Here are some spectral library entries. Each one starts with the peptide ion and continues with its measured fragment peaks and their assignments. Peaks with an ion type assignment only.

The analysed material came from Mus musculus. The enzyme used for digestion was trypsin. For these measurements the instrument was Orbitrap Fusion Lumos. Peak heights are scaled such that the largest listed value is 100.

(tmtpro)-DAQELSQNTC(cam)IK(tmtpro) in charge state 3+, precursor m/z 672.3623
188.102	5	SQ-CO internal
198.087	3	SQ-H2O internal
216.097	12	SQ internal
243.108	2	QN internal
305.214	13	cleaved tag
420.241	25	b1
451.319	80	y1
463.283	2	a2
491.277	27	b2
564.403	32	y2
591.341	6	a3
619.336	52	b3
720.383	16	a4
724.433	21	y3
731.352	5	b4-NH3
748.378	100	b4
825.480	8	y4
833.466	8	a5
861.461	27	b5
920.499	2	a6
921.511	2	y5-H2O
922.500	4	y5-NH3
930.482	10	b6-H2O
939.523	5	y5
948.494	13	b6
1058.536	3	b7-H2O
1076.549	5	b7
Est. probability: 0.99

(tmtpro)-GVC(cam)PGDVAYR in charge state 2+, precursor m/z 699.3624
136.075	21	imm(Y)
158.092	8	y1-NH3
175.119	30	y1
270.108	26	PGD internal
305.214	6	cleaved tag
321.155	15	y2-NH3
338.182	5	y2
362.235	11	b1
369.176	8	PGDV internal
392.192	6	y3-NH3
409.219	9	y3
430.138	13	C(cam)PGD internal
433.309	7	a2
440.213	8	PGDVA internal
461.304	15	b2
508.287	100	y4
593.339	6	a3
603.276	3	PGDVAY internal
606.287	4	y5-NH3
621.334	25	b3
760.360	7	y7-NH3
777.387	18	y7
890.434	23	b6
920.392	3	y8-NH3
937.417	7	y8
989.502	5	b7
1036.484	3	y9
1060.538	3	b8
Est. probability: 0.99